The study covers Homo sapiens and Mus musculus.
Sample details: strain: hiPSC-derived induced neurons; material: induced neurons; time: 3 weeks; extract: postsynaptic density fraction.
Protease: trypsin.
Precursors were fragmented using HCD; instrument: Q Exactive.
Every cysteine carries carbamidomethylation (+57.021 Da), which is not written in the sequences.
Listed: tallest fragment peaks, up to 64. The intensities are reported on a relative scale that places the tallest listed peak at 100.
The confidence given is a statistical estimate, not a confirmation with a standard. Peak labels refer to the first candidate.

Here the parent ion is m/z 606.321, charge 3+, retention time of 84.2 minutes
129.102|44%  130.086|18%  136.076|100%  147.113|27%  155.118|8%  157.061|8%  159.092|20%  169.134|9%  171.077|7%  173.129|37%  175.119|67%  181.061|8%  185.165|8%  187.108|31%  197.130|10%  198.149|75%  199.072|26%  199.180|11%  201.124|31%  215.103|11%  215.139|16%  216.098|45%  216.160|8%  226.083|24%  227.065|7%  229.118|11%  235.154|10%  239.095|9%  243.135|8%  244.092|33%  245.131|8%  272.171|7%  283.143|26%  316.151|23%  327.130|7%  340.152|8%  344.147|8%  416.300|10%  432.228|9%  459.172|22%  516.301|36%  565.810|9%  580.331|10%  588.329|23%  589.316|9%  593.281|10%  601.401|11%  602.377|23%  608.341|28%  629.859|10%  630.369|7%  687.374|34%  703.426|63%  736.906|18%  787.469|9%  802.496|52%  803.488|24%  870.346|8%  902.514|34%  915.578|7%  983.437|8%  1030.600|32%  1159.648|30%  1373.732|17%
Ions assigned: 175.119 (y1) | 416.300 (y3) | 602.377 (y4) | 703.426 (y5) | 802.496 (y6) | 915.578 (y7) | 1030.600 (y8) | 1159.648 (y9) | 580.331 (y9^2) | 629.859 (y10^2) | 1373.732 (y11) | 687.374 (y11^2) | 736.906 (y12^2) | 244.092 (b2) | 226.083 (b2-H2O) | 227.065 (b2-NH3) | 327.130 (b3-H2O) | 216.098 (a2) | 316.151 (int TVD) | 344.147 (int DVE) | 459.172 (int DVED) | 159.092 (Imm-W)
Peptide call: NETVDVEDIVTWLKR
Match confidence: almost certain, 99%
Chemical formula: C80H129N21O27
Calculated mass: 1815.9367 Da
Explained intensity: 41%
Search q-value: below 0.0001
Residues whose order the peaks leave open: N1-E2, L13-K14